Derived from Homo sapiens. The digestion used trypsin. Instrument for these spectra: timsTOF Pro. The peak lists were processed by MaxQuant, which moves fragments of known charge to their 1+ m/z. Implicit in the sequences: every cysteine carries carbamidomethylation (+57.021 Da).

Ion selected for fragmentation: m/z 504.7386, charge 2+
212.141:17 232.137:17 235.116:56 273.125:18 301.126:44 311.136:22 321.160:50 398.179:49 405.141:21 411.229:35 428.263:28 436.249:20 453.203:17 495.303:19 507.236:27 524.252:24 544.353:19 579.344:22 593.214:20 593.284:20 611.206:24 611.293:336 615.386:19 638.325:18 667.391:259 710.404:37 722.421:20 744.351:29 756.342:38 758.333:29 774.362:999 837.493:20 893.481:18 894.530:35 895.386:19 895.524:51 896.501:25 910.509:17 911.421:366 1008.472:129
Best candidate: PHYSWYR
Estimated confidence: probable, 95%
Modifications: none
Formula: C49H61N13O11
Monoisotopic mass: 1007.4613 Da
Precursor error: +1.3 ppm
Share of listed intensity explained: 71%
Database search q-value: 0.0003
Source protein: Junctional adhesion molecule C (JAM3, Q9BX67)
Location: 169-175
Neutral mass: 1007.463 Da
What each peak is: 774.36 -> y5, 911.42 -> y6, 611.29 -> y4, 1008.47 -> precursor, 235.12 -> b2, 321.16 -> y2-NH3, 398.18 -> b3, 301.13 -> internal HY, 756.34 -> y5-H2O, 507.24 -> y3-NH3, 524.25 -> y3, 593.28 -> y4-H2O